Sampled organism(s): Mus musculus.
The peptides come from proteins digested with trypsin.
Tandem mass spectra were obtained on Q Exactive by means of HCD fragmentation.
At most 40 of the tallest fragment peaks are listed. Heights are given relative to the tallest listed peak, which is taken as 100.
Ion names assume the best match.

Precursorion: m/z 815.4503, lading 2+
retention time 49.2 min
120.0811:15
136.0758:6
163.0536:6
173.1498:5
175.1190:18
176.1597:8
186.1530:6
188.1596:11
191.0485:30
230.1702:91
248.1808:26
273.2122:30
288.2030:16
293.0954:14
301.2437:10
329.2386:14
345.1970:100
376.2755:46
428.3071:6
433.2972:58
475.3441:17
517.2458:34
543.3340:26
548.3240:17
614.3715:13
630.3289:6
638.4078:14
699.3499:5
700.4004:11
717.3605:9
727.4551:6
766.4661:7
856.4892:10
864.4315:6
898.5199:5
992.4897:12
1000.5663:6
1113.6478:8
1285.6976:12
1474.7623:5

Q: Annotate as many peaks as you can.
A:
345.1970  b1
230.1702  tag ion
376.2755  y1
517.2458  b3
475.3441  y2
548.3240  y7-H2O++
120.0811  immonium F
638.4078  y3
1285.6976  y9
992.4897  b7
717.3605  b5
1113.6478  y7
766.4661  y4
864.4315  b6
630.3289  b4
136.0758  immonium Y
1000.5663  y6
699.3499  b5-H2O

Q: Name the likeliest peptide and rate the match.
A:
1. [TMT6plex]-N[Deamidated]GDLSFQYVK[TMT6plex] (prob. 0.99)